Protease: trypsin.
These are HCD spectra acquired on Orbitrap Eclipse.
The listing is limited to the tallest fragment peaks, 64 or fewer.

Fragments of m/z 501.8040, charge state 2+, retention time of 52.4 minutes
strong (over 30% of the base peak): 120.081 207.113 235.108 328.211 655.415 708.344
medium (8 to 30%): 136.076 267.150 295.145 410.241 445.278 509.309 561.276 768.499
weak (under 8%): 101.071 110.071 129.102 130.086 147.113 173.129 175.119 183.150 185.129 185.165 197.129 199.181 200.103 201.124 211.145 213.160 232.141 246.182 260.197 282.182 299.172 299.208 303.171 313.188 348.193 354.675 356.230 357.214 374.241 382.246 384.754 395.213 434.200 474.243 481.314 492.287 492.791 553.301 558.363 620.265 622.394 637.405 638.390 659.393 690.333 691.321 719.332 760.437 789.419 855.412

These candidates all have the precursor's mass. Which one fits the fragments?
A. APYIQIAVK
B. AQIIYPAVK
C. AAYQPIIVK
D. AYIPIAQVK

Which one? D, AYIPIAQVK. Totals of matched b and y ions: 3 for A, 4 for B, 3 for C and 11 for D.

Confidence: near certain, 99%
Peaks accounted for: y6 655.415; b2 235.108; a2 207.113; y6 2+ 328.211; y4 445.278; internal-PIAQ 410.241; internal-PIAQV 509.309; imm(Y) 136.076; y7 768.499; y5 558.363; internal-IP-CO 183.150; y1-H2O 129.102; internal-IP 211.145; y7 2+ 384.754; y1 147.113; b3 348.193; internal-PIA 282.182; y3 374.241; internal-AQ 200.103; y3-NH3 357.214; y1-NH3 130.086; y2 246.182; y3-H2O 356.230; internal-AQV 299.172; internal-IA 185.129; imm(Q) 101.071; internal-IAQ 313.188; y6-NH3 638.390
Probable second peptide in the scan: FFFSNQGR, charge 2, m/z 501.74; its peaks: y1 175.119; y2 232.141; b2 295.145; y4 474.243; y5 561.276; y6 708.344; y7 855.412